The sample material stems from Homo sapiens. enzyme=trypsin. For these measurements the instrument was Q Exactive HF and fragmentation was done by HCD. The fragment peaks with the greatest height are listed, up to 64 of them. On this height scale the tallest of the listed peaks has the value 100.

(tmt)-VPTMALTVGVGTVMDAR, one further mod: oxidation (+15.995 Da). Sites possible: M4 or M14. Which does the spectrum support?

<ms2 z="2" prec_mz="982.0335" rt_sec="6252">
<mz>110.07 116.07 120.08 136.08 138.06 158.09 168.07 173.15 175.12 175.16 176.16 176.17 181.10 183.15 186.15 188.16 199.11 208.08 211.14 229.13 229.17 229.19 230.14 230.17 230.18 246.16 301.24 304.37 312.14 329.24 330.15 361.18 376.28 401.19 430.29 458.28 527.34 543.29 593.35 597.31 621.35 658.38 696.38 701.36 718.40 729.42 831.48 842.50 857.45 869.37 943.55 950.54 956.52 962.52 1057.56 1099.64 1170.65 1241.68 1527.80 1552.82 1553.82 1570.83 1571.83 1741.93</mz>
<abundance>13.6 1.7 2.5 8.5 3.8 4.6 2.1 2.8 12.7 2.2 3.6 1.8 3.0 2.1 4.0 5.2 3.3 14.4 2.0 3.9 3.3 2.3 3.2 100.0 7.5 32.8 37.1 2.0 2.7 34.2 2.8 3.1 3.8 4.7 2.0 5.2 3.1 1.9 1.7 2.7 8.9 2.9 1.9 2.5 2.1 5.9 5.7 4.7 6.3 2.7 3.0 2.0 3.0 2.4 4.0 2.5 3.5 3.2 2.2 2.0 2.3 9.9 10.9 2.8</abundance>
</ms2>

Modification at M14 explains b5 at 729.42, b6 at 842.50 and b7 at 943.55; modification at M4 does not. The modification resides on M14; written in full, (tmt)-VPTMALTVGVGTVM(ox)DAR.

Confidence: 99%
Assignments:
y1-NH3	158.09
y1	175.12
y2-NH3	229.13
whole tag	230.17
y2	246.16
a1	301.24
int(PTM-H2O)	312.14
b1	329.24
int(PTM)	330.15
y3	361.18
int(PTMA)	401.19
b3	527.34
y5-CH4SO	543.29
b4	658.38
y7-CH4SO	701.36
b5	729.42
b6	842.50
y9-CH4SO	857.45
b7	943.55
y10-CH4SO	956.52
y11-CH4SO	1057.56
b9	1099.64
y12-CH4SO	1170.65
y13-CH4SO	1241.68
y16-CH4SO	1570.83
y16-CH4SO+i	1571.83